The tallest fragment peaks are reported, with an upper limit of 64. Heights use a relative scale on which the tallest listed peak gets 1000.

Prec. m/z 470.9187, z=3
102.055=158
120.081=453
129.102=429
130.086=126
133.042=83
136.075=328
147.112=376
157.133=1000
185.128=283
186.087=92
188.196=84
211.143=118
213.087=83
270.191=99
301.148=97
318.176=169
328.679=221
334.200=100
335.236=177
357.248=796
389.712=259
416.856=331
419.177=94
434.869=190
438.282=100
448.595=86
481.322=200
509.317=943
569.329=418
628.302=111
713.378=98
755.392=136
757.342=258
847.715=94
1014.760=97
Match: RIPAAM(ox)GEPDPLK
Conf.: very high
Other candidates: none
PTMs: oxidation on M6 | Chemical formula: C61H103N17O19S | Theoretical neutral mass: 1409.7337 Da | Precursor error: +0.4 ppm | Explained intensity: 47% | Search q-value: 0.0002 | Taxon: Flavobacterium johnsoniae | Order not shown by the fragments: R1-I2, P3-A4, P9-D10, P11-L12
Matched peaks:
102.055=158 imm(E)
120.081=453 ?
129.102=429 y1-H2O
130.086=126 y1-NH3
133.042=83 ?
136.075=328 ?
147.112=376 y1
157.133=1000 ?
185.128=283 ?
186.087=92 ?
188.196=84 ?
211.143=118 ?
213.087=83 ?
270.191=99 b2
301.148=97 ?
318.176=169 ?
328.679=221 b6++
334.200=100 ?
335.236=177 ?
357.248=796 y3
389.712=259 ?
416.856=331 ?
419.177=94 ?
434.869=190 ?
438.282=100 b4
448.595=86 ?
481.322=200 a5
509.317=943 b5
569.329=418 y5
628.302=111 ?
713.378=98 b7
755.392=136 y7
757.342=258 ?
847.715=94 ?
1014.760=97 ?

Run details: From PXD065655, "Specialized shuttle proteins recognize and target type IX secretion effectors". Source species: Flavobacterium johnsoniae. Sample conditions: strain: CJ1827 (streptomycin-resistant derivative of ATCC 17061); material: cell lysate; medium: Casitone Yeast Extract (CYE); extract: anti-GFP co-immunoprecipitation after DSSO cross-linking. The digest was prepared with trypsin. Note that the instrument was Q Exactive Plus. Multiply charged fragments may be listed at their singly charged m/z, since the data were charge-deconvoluted.